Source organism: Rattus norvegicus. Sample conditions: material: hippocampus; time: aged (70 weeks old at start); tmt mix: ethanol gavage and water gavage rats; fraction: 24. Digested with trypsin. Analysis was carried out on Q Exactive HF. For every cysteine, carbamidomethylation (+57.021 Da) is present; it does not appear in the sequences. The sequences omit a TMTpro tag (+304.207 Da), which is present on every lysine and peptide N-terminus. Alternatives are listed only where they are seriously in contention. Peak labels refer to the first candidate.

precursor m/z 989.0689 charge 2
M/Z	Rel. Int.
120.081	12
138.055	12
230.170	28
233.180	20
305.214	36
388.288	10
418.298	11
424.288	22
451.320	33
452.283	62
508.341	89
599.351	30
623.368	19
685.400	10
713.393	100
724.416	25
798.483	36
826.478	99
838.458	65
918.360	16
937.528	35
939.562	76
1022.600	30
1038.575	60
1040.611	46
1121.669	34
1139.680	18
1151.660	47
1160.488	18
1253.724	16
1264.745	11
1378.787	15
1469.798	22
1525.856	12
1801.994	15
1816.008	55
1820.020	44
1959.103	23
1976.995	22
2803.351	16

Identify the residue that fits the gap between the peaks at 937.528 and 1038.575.
The interval measures 101.047 and matches threonine (T), residue mass 101.048.

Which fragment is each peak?
451.320 -> y1 +K; 508.341 -> y2 +G; 623.368 -> y3 +D; 724.416 -> y4 +T; 838.458 -> y5 +N; 937.528 -> y6 +V; 1038.575 -> y7 +T; 1151.660 -> y8 +L; 1264.745 -> y9 +I; 1378.787 -> y10 +N; 1525.856 -> y11 +F; 452.283 -> b1 +F; 599.351 -> b2 +F; 713.393 -> b3 +N; 826.478 -> b4 +I; 939.562 -> b5 +L; 1040.611 -> b6 +T; 1139.680 -> b7 +V; 1253.724 -> b8 +N; 1469.798 -> b10 +TD; 1022.600 -> b6-H2O; 1121.669 -> b7-H2O; 424.288 -> a1; 685.400 -> a3; 798.483 -> a4; 120.081 -> immonium F; 305.214 -> intact tag

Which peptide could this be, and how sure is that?
#1 FFNILTVNTDGK (prob. 0.99)

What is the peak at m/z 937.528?
The peak at m/z 937.528 comes from y6, that is, the last 6 residues (VNTDGK), charge 1+.